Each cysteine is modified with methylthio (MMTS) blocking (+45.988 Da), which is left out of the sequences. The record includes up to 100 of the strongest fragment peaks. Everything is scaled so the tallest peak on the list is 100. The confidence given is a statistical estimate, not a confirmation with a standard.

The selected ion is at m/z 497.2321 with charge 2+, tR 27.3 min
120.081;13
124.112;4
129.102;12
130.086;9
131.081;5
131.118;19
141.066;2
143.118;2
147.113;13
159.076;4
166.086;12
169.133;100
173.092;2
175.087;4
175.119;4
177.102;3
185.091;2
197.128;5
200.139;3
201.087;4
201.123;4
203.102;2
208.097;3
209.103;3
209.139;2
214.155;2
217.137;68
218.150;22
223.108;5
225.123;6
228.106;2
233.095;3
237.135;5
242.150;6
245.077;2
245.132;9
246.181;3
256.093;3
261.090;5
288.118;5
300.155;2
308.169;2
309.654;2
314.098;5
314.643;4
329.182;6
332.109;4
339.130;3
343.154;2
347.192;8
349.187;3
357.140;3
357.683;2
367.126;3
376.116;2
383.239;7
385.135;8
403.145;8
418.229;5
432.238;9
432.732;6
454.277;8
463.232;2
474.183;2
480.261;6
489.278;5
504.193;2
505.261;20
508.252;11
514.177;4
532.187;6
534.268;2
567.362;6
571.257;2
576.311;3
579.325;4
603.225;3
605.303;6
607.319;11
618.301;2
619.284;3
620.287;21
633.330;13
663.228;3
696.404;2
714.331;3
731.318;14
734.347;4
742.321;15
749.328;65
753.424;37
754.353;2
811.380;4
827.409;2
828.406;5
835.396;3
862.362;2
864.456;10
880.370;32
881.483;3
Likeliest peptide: LMEDSAEAK
ID confidence: very strong
Modified residues: none
Elemental formula: C40H68N10O17S
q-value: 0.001
Residues whose order the peaks leave open: none
Explained peaks: 217.14 a2; 749.33 y7; 880.37 y8; 218.15 y2; 620.29 y6; 505.26 y5; 731.32 y7-H2O; 147.11 y1; 129.10 y1-H2O; 245.13 b2; 130.09 y1-NH3; 347.19 y3; 403.15 int EDSA; 329.18 y3-H2O; 418.23 y4; 314.10 int EDS-H2O; 288.12 int SAE; 201.12 y2-NH3; 332.11 int EDS; 200.14 y2-H2O; 376.12 int MED; 862.36 y8-H2O
Likely also present: LQGEIAHVK/2 at m/z 497.79, with 242.15 b2; 246.18 y2; 383.24 y3; 454.28 y4; 567.36 y5; 696.40 y6; 753.42 y7; 881.48 y8

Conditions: This sample is of Marchantia polymorpha origin. The peptides come from proteins digested with trypsin. The peptide ions were fragmented by HCD; the mass spectrometer was Orbitrap Exploris 480.